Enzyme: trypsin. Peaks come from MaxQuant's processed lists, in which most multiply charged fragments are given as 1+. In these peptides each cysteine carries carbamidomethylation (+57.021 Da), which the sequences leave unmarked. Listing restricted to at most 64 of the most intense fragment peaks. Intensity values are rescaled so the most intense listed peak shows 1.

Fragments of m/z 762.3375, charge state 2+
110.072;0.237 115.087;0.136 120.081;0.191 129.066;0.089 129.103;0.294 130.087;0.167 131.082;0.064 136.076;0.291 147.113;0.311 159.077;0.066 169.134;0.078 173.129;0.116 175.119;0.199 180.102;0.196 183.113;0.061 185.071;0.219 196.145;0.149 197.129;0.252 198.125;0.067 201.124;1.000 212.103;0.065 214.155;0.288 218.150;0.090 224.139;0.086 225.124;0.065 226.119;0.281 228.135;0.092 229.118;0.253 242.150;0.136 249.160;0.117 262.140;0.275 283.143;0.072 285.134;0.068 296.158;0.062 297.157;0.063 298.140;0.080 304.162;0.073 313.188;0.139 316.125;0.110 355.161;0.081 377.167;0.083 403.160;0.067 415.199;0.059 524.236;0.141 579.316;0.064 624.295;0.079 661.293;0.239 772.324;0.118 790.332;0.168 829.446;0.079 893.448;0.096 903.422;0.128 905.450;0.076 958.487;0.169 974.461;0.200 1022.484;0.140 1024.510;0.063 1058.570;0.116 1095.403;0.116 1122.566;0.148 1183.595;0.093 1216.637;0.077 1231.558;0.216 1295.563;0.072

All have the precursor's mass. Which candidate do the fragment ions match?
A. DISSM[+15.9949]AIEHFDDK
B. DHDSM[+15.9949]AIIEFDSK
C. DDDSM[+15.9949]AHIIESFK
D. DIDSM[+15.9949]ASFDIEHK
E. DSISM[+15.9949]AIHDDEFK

Choice A (DISSM[+15.9949]AIEHFDDK). Per candidate, the matched b and y ions number 10 for A, 1 for B, 1 for C, 3 for D and 4 for E.

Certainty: 99%
Interpreted peaks:
147.113	y1
262.140	y2
377.167	y3
524.236	y4
661.293	y5
790.332	y6
903.422	y7
974.461	y8
1295.563	y11
229.118	b2
129.103	y1-H2O
130.087	y1-NH3
772.324	y6-H2O
1231.558	y11-CH4SO
298.140	b3-H2O
201.124	a2
110.072	imm(H)
120.081	imm(F)